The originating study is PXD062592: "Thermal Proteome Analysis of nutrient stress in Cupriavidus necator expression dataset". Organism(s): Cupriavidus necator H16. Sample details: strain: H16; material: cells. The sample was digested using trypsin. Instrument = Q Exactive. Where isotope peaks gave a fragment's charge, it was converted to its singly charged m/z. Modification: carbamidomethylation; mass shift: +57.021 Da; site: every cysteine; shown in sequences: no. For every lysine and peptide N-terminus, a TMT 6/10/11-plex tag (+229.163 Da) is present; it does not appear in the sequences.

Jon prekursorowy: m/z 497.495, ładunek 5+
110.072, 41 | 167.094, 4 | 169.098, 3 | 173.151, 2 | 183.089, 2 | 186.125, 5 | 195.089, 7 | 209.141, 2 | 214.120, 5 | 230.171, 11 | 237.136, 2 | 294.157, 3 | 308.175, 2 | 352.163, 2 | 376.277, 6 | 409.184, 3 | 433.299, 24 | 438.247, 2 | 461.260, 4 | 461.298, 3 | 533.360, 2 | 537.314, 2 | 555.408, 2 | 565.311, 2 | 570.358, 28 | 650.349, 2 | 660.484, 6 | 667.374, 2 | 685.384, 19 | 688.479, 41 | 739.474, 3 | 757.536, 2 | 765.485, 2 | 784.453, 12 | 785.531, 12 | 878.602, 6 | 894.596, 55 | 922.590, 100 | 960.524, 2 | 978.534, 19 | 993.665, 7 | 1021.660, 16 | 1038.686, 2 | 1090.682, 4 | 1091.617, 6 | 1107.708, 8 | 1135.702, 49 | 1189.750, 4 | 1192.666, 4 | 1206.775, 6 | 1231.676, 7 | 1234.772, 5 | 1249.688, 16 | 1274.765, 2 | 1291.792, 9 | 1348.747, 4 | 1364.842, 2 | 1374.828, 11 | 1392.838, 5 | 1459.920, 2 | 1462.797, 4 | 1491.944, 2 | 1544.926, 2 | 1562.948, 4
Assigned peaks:
110.072  imm H
167.094  GH-CO internal
186.125  VN-CO internal
195.089  GH internal
209.141  HV-CO internal
214.120  VN internal
230.171  tag ion
237.136  HV internal
294.157  GHV internal
308.175  IGH internal
352.163  HVD internal
376.277  y1
409.184  GHVD internal
433.299  y2
461.260  y6++
570.358  y3
660.484  a2
667.374  y4-H2O
685.384  y4
688.479  b2
757.536  a3
784.453  y5
785.531  b3
894.596  a4
922.590  b4
960.524  y7-H2O
978.534  y7
993.665  a5
1021.660  b5
1091.617  y8
1107.708  a6
1135.702  b6
1192.666  y9
1206.775  a7
1231.676  y10-H2O
1234.772  b7
1249.688  y10
1274.765  b8-NH3
1291.792  b8
1348.747  y11
1364.842  a9
1374.828  b9-H2O
1392.838  b9
1462.797  y12
1544.926  b11-H2O
1562.948  b11
First choice: TKPHVNVGTIGHVDHGK, probability 99%
Mods: only the fixed ones
Formula: C102[13C]12H186N29[15N]3O29
Calculated monoisotopic mass: 2482.4377 Da
Share of listed intensity explained: 93%
Bonds covered: 15 of 16
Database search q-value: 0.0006
Protein match: Elongation factor Tu (tuf1, Q0K5Z9)
Species: Cupriavidus necator
Order taken from the database: T1-K2